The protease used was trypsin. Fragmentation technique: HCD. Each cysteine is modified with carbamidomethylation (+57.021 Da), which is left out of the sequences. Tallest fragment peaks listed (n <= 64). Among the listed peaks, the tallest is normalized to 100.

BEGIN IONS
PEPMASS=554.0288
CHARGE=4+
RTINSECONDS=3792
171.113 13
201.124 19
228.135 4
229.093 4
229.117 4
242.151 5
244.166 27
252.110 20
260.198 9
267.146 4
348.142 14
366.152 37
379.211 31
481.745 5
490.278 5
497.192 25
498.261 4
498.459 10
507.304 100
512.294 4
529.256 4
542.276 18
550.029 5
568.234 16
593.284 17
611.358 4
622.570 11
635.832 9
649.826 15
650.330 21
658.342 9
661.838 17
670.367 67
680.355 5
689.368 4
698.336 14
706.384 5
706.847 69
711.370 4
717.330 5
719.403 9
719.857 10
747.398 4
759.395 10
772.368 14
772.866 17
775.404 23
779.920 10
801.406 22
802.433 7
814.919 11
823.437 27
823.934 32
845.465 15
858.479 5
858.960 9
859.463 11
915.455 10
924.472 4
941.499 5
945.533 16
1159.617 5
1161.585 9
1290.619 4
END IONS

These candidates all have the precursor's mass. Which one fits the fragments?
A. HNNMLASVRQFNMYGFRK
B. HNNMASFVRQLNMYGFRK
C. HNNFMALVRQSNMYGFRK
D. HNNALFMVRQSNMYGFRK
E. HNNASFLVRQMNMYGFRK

It's B: HNNMASFVRQLNMYGFRK.

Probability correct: 0.99
Peak labels:
507.304  y4
670.367  y5
801.406  y6
915.455  y7
706.384  y11(2+)
779.920  y12(2+)
823.437  y13(2+)
858.960  y14(2+)
924.472  y15(2+)
252.110  b2
366.152  b3
497.192  b4
568.234  b5
529.256  b9(2+)
593.284  b10(2+)
649.826  b11(2+)
706.847  b12(2+)
772.368  b13(2+)
490.278  y4-NH3
814.919  y13-NH3(2+)
348.142  b3-H2O
698.336  b12-NH3(2+)
228.135  int(LN)
229.093  int(NN)
242.151  int(QL)
512.294  int(RQLN)
650.330  b11(2+) M+1
772.866  b13(2+) M+1
823.934  y13(2+) M+1
859.463  y14(2+) M+1